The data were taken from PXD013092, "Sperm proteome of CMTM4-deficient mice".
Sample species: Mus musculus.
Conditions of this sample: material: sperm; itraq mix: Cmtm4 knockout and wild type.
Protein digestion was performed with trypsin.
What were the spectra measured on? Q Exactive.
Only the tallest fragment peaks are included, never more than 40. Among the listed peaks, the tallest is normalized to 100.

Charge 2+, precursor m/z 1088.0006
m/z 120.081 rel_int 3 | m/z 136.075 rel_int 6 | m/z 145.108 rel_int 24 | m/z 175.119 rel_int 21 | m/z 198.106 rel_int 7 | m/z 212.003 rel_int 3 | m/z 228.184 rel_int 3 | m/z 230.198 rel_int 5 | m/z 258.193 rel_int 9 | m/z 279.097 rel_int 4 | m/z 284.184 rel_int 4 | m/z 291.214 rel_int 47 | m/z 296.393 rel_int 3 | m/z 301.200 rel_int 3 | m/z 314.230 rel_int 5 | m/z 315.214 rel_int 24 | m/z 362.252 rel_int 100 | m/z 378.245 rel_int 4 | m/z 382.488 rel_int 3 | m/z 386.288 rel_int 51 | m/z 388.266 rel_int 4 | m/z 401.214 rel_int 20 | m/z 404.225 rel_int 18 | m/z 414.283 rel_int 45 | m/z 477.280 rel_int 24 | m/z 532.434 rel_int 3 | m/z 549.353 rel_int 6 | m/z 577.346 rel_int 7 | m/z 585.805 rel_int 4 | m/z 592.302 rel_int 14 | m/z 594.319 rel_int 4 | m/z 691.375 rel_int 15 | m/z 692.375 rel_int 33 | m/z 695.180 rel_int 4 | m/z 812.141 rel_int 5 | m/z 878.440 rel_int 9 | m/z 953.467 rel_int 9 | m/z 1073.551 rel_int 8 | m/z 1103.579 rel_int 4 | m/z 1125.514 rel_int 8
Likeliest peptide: [iTRAQ4plex]-LGVYDADGDGDFDVDDAK[iTRAQ4plex] (0.99)
Modifications: an iTRAQ 4-plex tag on the N-terminus and an iTRAQ 4-plex tag on K18
Formula: C88[13C]6H139N21[15N]2O36
Error: -1.3 ppm
Share of listed intensity explained: 77%
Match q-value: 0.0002
Source protein: Aspartyl/asparaginyl beta-hydroxylase (Asph, Q8BSY0)
Location: 96-113
Observed mass: 2173.987 Da
Order not shown by the fragments: A6-D7, G8-D9, G10-D11, F12-D13
Peak labels: 120.081 (imm(F)) | 136.075 (imm(Y)) | 145.108 (tag ion) | 230.198 (a1) | 258.193 (b1) | 279.097 (int YD) | 291.214 (y1) | 315.214 (b2) | 362.252 (y2) | 386.288 (a3) | 414.283 (b3) | 477.280 (y3) | 549.353 (a4) | 577.346 (b4) | 592.302 (y4) | 691.375 (y5) | 692.375 (b5) | 878.440 (b7) | 953.467 (y7) | 1125.514 (y9)